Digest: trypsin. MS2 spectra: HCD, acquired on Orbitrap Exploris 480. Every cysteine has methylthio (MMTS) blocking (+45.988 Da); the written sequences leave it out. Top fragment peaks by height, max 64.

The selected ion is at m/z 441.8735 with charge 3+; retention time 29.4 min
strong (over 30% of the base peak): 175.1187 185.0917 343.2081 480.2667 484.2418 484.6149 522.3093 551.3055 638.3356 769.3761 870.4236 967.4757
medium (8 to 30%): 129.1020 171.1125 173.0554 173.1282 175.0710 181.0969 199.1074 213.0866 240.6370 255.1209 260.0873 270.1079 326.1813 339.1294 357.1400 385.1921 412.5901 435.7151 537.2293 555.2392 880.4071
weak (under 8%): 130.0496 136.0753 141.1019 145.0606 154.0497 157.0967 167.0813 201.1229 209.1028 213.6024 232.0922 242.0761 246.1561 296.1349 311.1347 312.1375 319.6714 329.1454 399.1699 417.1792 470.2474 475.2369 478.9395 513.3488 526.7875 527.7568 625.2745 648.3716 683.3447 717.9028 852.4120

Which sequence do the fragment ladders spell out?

The precursor sits at m/z 441.8735 with charge 3+, so the neutral mass is 1322.599 Da.

y ladder as read from the C-terminus, with water plus a proton (19.018) as the base:
y1 175.1187: +156.1009 = R
y2 246.1561: +71.0374 = A
y3 343.2081: +97.0520 = P
y4 480.2667: +137.0586 = H
y5 551.3055: +71.0388 = A
y6 638.3356: +87.0301 = S
y7 769.3761: +131.0405 = M
y8 870.4236: +101.0475 = T
y9 967.4757: +97.0521 = P
Going from the last y ion to the whole peptide (MH+): 356.13 = residues not identified by this step

b ions in order from the N-terminus, measured from a proton (1.007):
b2 213.0866: +212.0793 = a gap consistent with D + P
b3 270.1079: +57.0213 = G
b4 357.1400: +87.0321 = S
b6 555.2392: +198.0992 = a gap consistent with P + T

What the steps support is (212.0793 Da)GSPTMSAHPAR; they leave the rest open.

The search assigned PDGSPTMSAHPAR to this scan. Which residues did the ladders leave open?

Gap 212.0793 -> PD (212.080)
Total: 1322.604 Da calculated, 1322.599 Da from the precursor.

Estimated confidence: firm, 99%
What each peak is: int(GS) at 145.0606, int(PT-CO) at 171.1125, int(DG) at 173.0554, y1 at 175.1187, int(PT-H2O) at 181.0969, a2 at 185.0917, int(PT) at 199.1074, int(AH) at 209.1028, b2 at 213.0866, y4++ at 240.6370, int(DGS-H2O) at 242.0761, y2 at 246.1561, int(DGS) at 260.0873, b3 at 270.1079, int(SAH) at 296.1349, y6++ at 319.6714, y3-NH3 at 326.1813, a4 at 329.1454, b4-H2O at 339.1294, y3 at 343.2081, b4 at 357.1400, y7++ at 385.1921, int(SPTM) at 417.1792, y8++ at 435.7151, y9-H2O++ at 475.2369, y4 at 480.2667, y9++ at 484.2418, y10++ at 527.7568, b6-H2O at 537.2293, y5 at 551.3055, b6 at 555.2392, int(PTMSAH) at 625.2745, y6 at 638.3356, y7 at 769.3761, y8-H2O at 852.4120, y8 at 870.4236, y9 at 967.4757